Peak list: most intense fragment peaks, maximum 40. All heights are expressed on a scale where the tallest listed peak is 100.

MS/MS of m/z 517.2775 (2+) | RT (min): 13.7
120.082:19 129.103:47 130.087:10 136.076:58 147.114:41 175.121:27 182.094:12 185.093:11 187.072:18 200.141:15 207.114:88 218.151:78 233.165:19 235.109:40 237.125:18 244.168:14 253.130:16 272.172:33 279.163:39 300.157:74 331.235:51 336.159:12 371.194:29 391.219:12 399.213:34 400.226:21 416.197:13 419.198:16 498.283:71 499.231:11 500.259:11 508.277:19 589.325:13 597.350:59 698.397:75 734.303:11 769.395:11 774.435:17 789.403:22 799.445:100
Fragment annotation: 175.121 = y1 +R; 399.213 = y3 +SH; 498.283 = y4 +V; 597.350 = y5 +V; 698.397 = y6 +T; 799.445 = y7 +T; 400.226 = y7^2; 235.109 = b2 +AY; 336.159 = b3 +T; 391.219 = y7-H2O^2; 419.198 = b4-H2O; 207.114 = a2; 508.277 = parent-H2O^2; 136.076 = Imm-Y
Candidates:
- AYTTVVSHR | near certain
Modified residues: none
Elemental formula: C45H72N14O14
Precursor mass error: +5.0 ppm
Backbone bonds with an ion: 6 of 8
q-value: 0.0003
Protein match: Enolase (eno, A0A4P6HMR9)
Measured neutral mass: 1032.540 Da

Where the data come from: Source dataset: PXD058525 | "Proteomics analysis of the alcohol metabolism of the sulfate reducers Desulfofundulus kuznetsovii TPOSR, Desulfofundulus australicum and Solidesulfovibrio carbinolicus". Recorded for this sample: material: cells; genotype: wild type; treatment: electron donor: methanol; dose: 20 mM; medium: sulfate basal medium with cobalt and vitamin B12; time: mid-exponential phase. The digestion used trypsin. Setup: Orbitrap Exploris 480, HCD.